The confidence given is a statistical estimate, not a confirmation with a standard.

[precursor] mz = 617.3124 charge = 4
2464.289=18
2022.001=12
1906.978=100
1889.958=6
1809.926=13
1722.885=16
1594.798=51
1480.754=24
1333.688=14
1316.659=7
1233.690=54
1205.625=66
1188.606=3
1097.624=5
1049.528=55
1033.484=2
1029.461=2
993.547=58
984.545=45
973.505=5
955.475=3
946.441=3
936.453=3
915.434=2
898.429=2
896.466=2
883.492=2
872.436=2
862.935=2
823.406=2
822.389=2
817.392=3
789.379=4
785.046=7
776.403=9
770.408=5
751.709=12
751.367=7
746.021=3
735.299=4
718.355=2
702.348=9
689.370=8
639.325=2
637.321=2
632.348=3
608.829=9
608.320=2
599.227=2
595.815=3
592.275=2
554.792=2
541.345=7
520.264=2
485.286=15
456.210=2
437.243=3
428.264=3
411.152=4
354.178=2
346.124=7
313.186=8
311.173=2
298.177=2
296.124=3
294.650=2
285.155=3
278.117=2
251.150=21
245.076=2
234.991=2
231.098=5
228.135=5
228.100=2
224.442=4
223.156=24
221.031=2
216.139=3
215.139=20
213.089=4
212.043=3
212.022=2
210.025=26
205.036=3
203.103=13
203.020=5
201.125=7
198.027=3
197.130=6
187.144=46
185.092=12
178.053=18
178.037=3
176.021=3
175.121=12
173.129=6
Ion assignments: 175.121 y1; 185.092 PS internal; 187.144 a2; 197.130 b2-H2O; 203.103 TT internal; 213.089 DP internal; 215.139 b2; 231.098 TE internal; 245.076 ED internal; 313.186 PSK internal; 346.124 TED internal; 428.264 TGRL internal; 554.792 y9^2+; 751.367 y19^3+; 785.046 y20^3+; 872.436 b8; 896.466 y15-H2O^2+; 993.547 y8; 1188.606 y10-NH3; 1205.625 y10; 1316.659 y11-NH3; 1333.688 y11; 1480.754 y12; 1594.798 y13; 1722.885 y14; 1809.926 y15; 1889.958 y16-NH3; 1906.978 y16; 2022.001 y17
Likeliest peptide: ITTEDPSKNFQPDTGRLEVYR, 99%
Modifications: none | Formula: C107H168N30O37 | Monoisotopic mass: 2465.2187 Da | Precursor mass error: +0.7 ppm | Cleavages seen: 13 of 20 | From protein: Pyruvate carboxylase 2 (PYC2, P32327) | Protein's organism: Saccharomyces cerevisiae | Observed mass: 2465.220 Da | Order not fixed by the main ion series: T3-E4, T14-Y20

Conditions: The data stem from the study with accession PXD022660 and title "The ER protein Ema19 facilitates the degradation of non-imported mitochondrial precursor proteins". The study's record names Chlamydomonas reinhardtii and Saccharomyces cerevisiae. Conditions of this sample: material: cell lysate; medium: full medium with 2% glucose; extract: GFP-Trap co-immunoprecipitation, on-bead tryptic digest. The protease used was trypsin. These spectra were measured on Q Exactive HF. Multiply charged fragments may be listed at their singly charged m/z, since the data were charge-deconvoluted.